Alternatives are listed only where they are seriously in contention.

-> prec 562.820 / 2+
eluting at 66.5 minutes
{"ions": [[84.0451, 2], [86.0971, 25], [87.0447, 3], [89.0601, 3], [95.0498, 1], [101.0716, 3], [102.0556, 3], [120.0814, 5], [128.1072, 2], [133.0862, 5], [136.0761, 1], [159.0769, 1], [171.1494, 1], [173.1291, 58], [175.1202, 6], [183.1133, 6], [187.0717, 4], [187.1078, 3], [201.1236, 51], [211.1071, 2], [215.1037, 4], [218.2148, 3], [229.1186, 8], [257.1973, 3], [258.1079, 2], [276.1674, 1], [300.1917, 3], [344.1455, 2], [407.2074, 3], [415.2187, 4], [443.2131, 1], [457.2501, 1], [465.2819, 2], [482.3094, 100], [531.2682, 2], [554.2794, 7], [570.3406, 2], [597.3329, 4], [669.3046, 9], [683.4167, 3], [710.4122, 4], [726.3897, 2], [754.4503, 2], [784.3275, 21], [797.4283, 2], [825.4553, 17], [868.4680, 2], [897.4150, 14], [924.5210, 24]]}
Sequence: TVVDIDPPLR (99%)
Elemental formula: C50H85N13O16 | Backbone bonds with an ion: 6 of 9 | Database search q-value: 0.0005 | Protein: Insulin receptor (INSR, P06213) | Organism: Homo sapiens | Stretches of unproven order: T1-V2, P7-L9
Peak labels:
86.0971 → immonium L/I
173.1291 → a_2
175.1202 → y_1
183.1133 → b_2-H2O
187.1078 → VD-CO internal
201.1236 → b_2
215.1037 → VD internal
300.1917 → b_3
344.1455 → DID internal
415.2187 → b_4
443.2131 → VDID internal
465.2819 → y_4-NH3
482.3094 → y_4
597.3329 → y_5
710.4122 → y_6
825.4553 → y_7
924.5210 → y_8
Probably mixed in: EVIDDFMTR, 2+, precursor 563.27. Ions: b_2 229.1186, y_2 276.1674, y_3 407.2074, y_4 554.2794, y_5 669.3046, y_6 784.3275, y_7 897.4150

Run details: Organism: Homo sapiens. Recorded for this sample: extract: MHC class I immunoprecipitated peptides. Data were acquired on peptides that had not been treated with a protease. Instrument = orbitrap.